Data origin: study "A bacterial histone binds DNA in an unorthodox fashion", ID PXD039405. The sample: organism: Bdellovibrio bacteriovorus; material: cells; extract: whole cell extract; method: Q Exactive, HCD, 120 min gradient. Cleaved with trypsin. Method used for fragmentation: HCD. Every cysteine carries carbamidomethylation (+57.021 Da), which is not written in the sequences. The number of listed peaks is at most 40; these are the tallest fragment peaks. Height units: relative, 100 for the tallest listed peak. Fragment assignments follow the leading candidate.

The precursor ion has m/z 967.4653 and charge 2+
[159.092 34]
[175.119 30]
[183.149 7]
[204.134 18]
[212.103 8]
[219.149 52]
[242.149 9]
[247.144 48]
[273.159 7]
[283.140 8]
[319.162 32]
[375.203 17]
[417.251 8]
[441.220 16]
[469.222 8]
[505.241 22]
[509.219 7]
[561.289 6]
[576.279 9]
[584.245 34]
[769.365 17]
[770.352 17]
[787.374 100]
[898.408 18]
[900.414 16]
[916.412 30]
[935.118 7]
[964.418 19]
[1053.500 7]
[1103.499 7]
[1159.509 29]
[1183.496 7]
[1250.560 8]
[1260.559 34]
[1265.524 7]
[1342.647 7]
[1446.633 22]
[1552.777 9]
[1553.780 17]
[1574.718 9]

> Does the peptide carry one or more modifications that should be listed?
Negative.

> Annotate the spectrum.
159.092,imm. W
204.134,y(2)
212.103,int(PN)
219.149,a(2)
242.149,int(IGA)
247.144,b(2)
283.140,int(PNA)
319.162,y(3)
417.251,b(4)
469.222,int(PNAW)
505.241,y(4)
576.279,y(5)
584.245,int(PNAWD)
769.365,y(7)-18
770.352,y(7)-17
787.374,y(7)
898.408,y(8)-18
916.412,y(8)
1159.509,y(10)
1260.559,y(11)
1446.633,y(12)
1574.718,y(14)

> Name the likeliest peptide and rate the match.
FVIGAWTGWEPNAWDGK (high, 99%)

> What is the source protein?
McpB (mcpB, Q6URI6, Bdellovibrio bacteriovorus), residues 102 to 118.

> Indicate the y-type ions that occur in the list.
y2, y3, y4, y5, y7, y8, y10, y11, y12 and y14.